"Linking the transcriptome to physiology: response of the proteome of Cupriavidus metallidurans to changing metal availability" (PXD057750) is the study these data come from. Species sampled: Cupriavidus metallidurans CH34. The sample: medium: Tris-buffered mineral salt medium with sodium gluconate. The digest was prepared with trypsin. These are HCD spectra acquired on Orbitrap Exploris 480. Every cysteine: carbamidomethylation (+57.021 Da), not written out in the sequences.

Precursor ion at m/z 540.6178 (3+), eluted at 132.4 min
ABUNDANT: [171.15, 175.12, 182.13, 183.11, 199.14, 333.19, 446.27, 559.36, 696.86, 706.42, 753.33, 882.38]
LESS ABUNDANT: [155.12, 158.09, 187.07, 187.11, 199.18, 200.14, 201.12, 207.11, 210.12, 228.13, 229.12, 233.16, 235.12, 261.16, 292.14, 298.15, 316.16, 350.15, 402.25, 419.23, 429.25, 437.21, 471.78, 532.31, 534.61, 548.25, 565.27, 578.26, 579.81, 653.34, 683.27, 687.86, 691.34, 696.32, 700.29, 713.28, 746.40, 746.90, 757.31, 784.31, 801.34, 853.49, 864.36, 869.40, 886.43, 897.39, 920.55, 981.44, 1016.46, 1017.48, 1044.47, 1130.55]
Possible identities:
1. QVSFTDTIFIIGTR and a sodium ion in place of a proton (+21.982 Da), position not fixed by the fragments [0.90]
Protein: Glutamate and aspartate transporter subunit periplasmic-binding component of ABC superfamily (gltI, Q1LRE1)
Location: 120-133
Taxon: Cupriavidus metallidurans
Marked peaks: y1-17 = 158.09 | y1 = 175.12 | int(VS) = 187.11 | a2 = 200.14 | b2-18 = 210.12 | b2 = 228.13 | int(IF-28) = 233.16 | int(IF) = 261.16 | y3-17 = 316.16 | y3 = 333.19 | y4-17 = 429.25 | y4 = 446.27 | precursor-18^3+ = 534.61 | y5 = 559.36 | y10^2+ = 579.81 | y11^2+ = 653.34 | b6-17 = 683.27 | y12-18^2+ = 687.86 | y12^2+ = 696.86 | b6 = 700.29 | y6 = 706.42 | y13^2+ = 746.40 | y13^2+ iso1 = 746.90 | b7-17 = 784.31 | b7 = 801.34 | b8-17 = 897.39 | y8 = 920.55 | b9-17 = 1044.47